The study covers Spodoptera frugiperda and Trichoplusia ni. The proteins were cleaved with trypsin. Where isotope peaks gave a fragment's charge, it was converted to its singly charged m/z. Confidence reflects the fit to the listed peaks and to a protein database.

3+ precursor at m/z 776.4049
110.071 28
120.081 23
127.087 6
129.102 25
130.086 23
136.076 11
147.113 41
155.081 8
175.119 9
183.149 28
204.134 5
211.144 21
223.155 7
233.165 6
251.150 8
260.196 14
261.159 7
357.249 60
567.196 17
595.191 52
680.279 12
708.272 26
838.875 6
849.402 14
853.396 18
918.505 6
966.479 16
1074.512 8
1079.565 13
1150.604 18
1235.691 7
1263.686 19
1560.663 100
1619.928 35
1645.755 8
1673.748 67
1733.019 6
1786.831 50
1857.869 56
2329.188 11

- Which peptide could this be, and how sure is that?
  (pyro)-QC(cam)GEHLPLRPC(cam)NDIIALPLK, 99%

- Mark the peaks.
  110.07 [Imm-H] | 129.10 [y1-H2O] | 130.09 [y1-NH3] | 147.11 [y1] | 183.15 [internal LP-CO] | 211.14 [internal LP] | 223.16 [internal HL-CO] | 251.15 [internal HL] | 260.20 [y2] | 357.25 [y3] | 567.20 [a5] | 595.19 [b5] | 680.28 [a6] | 708.27 [b6] | 1074.51 [b9] | 1560.66 [b13] | 1619.93 [y14] | 1645.76 [a14] | 1673.75 [b14] | 1733.02 [y15] | 1786.83 [b15] | 1857.87 [b16]